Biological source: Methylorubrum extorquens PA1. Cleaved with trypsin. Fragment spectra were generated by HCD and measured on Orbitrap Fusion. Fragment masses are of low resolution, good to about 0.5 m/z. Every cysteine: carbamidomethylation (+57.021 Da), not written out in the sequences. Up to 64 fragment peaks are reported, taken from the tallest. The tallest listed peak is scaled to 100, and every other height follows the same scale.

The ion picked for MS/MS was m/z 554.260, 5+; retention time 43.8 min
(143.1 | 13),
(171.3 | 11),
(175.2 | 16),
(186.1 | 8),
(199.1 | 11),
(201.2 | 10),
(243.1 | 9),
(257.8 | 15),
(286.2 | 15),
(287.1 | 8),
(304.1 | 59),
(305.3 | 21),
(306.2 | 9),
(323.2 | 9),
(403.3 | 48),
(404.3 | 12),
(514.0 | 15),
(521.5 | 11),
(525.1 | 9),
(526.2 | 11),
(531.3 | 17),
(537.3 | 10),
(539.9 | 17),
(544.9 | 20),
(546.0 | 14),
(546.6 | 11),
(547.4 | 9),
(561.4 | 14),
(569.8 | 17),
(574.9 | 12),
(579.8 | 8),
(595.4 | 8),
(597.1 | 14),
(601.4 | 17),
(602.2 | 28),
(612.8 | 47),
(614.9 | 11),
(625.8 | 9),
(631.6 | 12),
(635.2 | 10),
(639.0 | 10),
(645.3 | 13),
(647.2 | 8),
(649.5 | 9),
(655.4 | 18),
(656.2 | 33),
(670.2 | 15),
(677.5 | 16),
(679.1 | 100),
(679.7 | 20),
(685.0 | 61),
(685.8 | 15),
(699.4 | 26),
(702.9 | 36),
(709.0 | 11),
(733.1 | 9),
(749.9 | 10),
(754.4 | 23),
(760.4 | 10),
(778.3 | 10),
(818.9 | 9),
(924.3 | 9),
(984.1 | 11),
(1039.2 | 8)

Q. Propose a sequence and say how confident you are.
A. AAEHDELRQAFETHAEESANQVER
Estimated probability: 99%
Close rivals: none

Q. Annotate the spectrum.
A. 175.2 (y1 +R), 304.1 (y2 +E), 403.3 (y3 +V), 531.3 (y4 +Q), 645.3 (y5 +N), 143.1 (b2 +AA), 561.4 (b10(2+)), 749.9 (b13(2+) +FET), 612.8 (b16(3+) +HAE), 685.0 (b18(3+) +ES), 286.2 (y2-18), 699.4 (b12(2+) or y6-17), 404.3 (y3 isotope)

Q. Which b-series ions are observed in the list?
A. b2, b10, b13, b16 and b18.

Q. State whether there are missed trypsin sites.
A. n = 1; after R8.